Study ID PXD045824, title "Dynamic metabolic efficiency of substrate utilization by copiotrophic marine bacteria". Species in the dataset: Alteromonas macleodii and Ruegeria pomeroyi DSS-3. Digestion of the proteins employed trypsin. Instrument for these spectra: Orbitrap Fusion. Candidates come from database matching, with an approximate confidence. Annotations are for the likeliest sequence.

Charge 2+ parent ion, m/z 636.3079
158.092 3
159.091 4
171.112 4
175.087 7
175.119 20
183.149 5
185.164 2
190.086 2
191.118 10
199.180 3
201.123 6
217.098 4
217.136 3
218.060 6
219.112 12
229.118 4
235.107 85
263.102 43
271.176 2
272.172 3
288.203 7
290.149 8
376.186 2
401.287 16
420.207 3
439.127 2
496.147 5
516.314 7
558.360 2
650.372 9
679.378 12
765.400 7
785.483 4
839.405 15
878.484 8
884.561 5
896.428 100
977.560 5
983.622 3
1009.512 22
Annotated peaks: 175.119: y1, 288.203: y2, 401.287: y3, 516.314: y4, 679.378: y5, 839.405: y6, 420.207: y6(2+), 896.428: y7, 1009.512: y8, 263.102: b2, 376.186: b3, 158.092: y1-NH3, 271.176: y2-NH3, 235.107: a2, 171.112: int IG, 201.123: int DI-CO, 218.060: int GC(+57.02), 229.118: int DI, 439.127: int C(+57.02)YD, 496.147: int GC(+57.02)YD
Plausible peptides:
1) DFIGC(+57.02)YDILR - 0.99
PTMs: carbamidomethylation on C5
Formula: C57H86N14O17S
Calculated monoisotopic mass: 1270.6016 Da
Mass error: -0.3 ppm
Intensity explained: 78%
Likely interfering peptide: AFAVVNLGLIQK [z=2] - 219.112: b2, 290.149: b3, 558.360: y5, 785.483: y7, 884.561: y8, 983.622: y9